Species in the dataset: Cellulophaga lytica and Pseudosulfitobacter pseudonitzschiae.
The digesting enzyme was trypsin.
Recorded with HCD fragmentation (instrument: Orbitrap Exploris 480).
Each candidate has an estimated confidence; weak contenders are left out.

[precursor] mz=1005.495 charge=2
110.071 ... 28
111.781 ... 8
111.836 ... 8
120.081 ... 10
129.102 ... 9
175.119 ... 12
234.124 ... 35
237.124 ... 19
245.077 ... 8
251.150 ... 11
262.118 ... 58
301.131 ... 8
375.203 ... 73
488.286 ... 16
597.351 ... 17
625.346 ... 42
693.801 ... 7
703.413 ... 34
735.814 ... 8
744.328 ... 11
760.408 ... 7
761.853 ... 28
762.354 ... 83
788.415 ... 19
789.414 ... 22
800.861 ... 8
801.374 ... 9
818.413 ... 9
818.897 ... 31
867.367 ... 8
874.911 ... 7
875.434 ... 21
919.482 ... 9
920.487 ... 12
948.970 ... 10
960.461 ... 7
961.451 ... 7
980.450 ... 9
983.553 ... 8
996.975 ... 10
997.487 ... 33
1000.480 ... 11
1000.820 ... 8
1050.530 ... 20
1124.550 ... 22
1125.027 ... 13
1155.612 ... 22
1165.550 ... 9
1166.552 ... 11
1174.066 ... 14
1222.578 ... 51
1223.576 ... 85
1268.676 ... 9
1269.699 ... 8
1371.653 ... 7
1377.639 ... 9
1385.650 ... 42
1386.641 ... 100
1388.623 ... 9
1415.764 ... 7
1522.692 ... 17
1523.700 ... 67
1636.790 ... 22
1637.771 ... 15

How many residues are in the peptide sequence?
It contains 17 residues.

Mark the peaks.
- 175.119: y1
- 703.413: y6
- 919.482: y8
- 1050.530: y9
- 1165.550: y10
- 1222.578: y11
- 1385.650: y12
- 1522.692: y13
- 761.853: y13++
- 262.118: b2
- 375.203: b3
- 488.286: b4
- 625.346: b5
- 788.415: b6
- 960.461: b8
- 234.124: a2
- 597.351: a5
- 996.975: p-NH3++
- 110.071: imm H
- 120.081: imm F
- 1166.552: y10 M+1

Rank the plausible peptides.
NFILHYGDMTDSTNLIR, 99%

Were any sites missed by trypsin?
No, none.

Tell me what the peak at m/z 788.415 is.
The signal at m/z 788.415 corresponds to b6, namely the first 6 residues (NFILHY), charge 1+.

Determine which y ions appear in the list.
y1, y6, y8, y9, y10, y11, y12 and y13.

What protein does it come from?
GDP-mannose 4,6-dehydratase (gmd, F0R9U1, Cellulophaga lytica), residues 59 to 75.